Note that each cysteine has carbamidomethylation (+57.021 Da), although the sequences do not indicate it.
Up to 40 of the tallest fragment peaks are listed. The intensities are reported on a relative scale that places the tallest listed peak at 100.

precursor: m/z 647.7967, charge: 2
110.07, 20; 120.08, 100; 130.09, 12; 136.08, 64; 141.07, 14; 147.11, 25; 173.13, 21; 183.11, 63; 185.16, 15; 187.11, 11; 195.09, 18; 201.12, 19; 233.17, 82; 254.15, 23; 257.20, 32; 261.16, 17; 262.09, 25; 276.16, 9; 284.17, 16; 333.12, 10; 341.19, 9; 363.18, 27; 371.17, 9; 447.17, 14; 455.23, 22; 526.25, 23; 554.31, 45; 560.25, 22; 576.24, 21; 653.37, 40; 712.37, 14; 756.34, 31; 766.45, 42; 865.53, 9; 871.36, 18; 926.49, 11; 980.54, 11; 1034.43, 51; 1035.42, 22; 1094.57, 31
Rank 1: IFYDTEYSEK 99%
Modified residues: none
Chemical formula: C60H83N11O21
Matched intensity: 41%
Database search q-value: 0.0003
Protein: Soluble ligand binding domain-containingprotein (TPE_1069, S5ZTV9)
Location: 352-361
Measured neutral mass: 1293.579 Da
Order taken from the database: I1-F2, Y3-D4, T5-E6
Labelled peaks: immonium F 120.08, a2 233.17, immonium Y 136.08, y8 1034.43, y6 756.34, y3 363.18, y1 147.11, y4 526.25, b2 261.16, y1-NH3 130.09, y2 276.16
Likely co-fragmented peptide: M[Oxidation]NANIGTDGADVLVVNGHK/3 at m/z 647.66, with b2 262.09, y2 284.17, b3 333.12, y3 341.19, b4 447.17, y4 455.23, y5 554.31, b5 560.25, y6 653.37, y7 766.45, y8 865.53

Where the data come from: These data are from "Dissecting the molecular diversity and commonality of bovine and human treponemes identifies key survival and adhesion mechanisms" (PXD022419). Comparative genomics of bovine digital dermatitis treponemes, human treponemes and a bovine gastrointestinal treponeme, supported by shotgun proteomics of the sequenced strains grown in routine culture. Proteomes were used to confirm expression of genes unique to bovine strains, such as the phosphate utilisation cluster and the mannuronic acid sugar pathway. Sample details: organism: Treponema pedis; material: cell pellet. The proteins underwent trypsin digestion. The mass spectrometer used for acquisition was Q Exactive.